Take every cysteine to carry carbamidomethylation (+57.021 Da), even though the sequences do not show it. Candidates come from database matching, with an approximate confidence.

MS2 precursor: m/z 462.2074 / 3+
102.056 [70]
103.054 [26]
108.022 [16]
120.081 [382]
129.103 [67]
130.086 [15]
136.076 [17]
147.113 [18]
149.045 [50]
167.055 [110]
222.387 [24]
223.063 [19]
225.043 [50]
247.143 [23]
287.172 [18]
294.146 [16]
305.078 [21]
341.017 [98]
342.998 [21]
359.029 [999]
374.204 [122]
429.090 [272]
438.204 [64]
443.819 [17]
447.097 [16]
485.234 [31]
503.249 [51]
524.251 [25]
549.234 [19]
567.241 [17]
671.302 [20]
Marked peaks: 102.056 -> immonium E, 120.081 -> immonium F, 129.103 -> y1-H2O, 130.086 -> y1-NH3, 136.076 -> immonium Y, 147.113 -> y1, 287.172 -> y3-CH4SO, 294.146 -> y2, 374.204 -> y4-CH4SO, 438.204 -> y4, 524.251 -> b4-H2O, 549.234 -> y5-H2O, 567.241 -> y5, 671.302 -> b5
Ranking:
1. KYYSEFESGM[Oxidation]K | near certain
Formula: C62H89N13O21S; Cleavages seen: 5 of 10; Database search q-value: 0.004; Protein: Pyruvate carboxylase (pyc, Q9KWU4); Species: Bacillus subtilis

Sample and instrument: Sample: Bacillus subtilis subsp. subtilis str. 168. Pull-down eluates separated by SDS-PAGE; gel bands in-gel trypsin digested, C18 StageTip cleanup; nano-RSLC on Acclaim PepMap C18 50 cm column; Q Exactive HF or LTQ Orbitrap Velos, data-dependent top10 HCD. Experimental condition: strain: 168; material: affinity pull-down eluate; extract: SDS-PAGE gel band, in-gel trypsin digest. Cleaved with trypsin. How were the ions fragmented? By HCD.